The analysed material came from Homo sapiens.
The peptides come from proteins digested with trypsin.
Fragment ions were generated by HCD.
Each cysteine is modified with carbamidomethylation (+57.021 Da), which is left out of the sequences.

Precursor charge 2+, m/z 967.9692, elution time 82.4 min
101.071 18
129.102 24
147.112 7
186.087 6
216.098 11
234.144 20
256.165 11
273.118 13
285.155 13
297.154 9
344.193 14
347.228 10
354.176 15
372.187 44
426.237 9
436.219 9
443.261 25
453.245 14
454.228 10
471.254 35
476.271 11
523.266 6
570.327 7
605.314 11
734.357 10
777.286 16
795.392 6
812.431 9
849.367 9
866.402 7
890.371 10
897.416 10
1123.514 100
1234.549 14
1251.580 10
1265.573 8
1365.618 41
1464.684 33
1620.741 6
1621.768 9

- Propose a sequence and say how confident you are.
  VSQGVVNQPEYEEEISK
Chance of being right: 99%

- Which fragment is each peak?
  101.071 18 Imm-Q
129.102 24 y1-18
147.112 7 y1
186.087 6 internal-QG
216.098 11 internal-SQ
234.144 20 y2
256.165 11 internal-GVV
273.118 13 internal-SQG
285.155 13 internal-QGV
297.154 9 b3-18
344.193 14 a4
347.228 10 y3
354.176 15 b4-18
372.187 44 b4
426.237 9 none
436.219 9 none
443.261 25 a5
453.245 14 b5-18
454.228 10 b5-17
471.254 35 b5
476.271 11 y4
523.266 6 none
570.327 7 b6
605.314 11 y5
734.357 10 y6
777.286 16 none
795.392 6 b8-17
812.431 9 b8
849.367 9 none
866.402 7 y15-17^2
890.371 10 none
897.416 10 y7
1123.514 100 y9
1234.549 14 y10-17
1251.580 10 y10
1265.573 8 none
1365.618 41 y11
1464.684 33 y12
1620.741 6 none
1621.768 9 none

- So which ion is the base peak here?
  m/z 1123.514, ion y9, the last 9 residues (PEYEEEISK), charge 1+.